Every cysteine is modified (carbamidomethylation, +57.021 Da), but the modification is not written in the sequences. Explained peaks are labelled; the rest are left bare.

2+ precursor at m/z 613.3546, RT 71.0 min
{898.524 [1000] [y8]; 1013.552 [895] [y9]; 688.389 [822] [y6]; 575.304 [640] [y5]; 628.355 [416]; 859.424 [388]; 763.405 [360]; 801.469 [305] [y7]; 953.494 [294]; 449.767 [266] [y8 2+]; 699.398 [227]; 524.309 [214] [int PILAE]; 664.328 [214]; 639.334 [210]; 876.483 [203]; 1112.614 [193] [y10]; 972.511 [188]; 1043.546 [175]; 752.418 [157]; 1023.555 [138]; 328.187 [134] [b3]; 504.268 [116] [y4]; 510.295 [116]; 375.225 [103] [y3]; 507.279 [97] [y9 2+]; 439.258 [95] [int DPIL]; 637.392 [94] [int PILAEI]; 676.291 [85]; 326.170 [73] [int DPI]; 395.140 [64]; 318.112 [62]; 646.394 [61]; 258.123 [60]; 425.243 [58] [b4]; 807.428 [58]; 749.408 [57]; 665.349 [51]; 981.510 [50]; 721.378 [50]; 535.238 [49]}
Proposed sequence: IVDPILAEIDK, probability 99%
Theoretical neutral mass: 1224.6966 Da; Observed mass: 1224.695 Da

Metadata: The biological material was derived from Adineta vaga. Experimental condition: material: whole animal soluble protein extract. Proteins were cut into peptides with trypsin. The mass spectrometer was timsTOF Pro.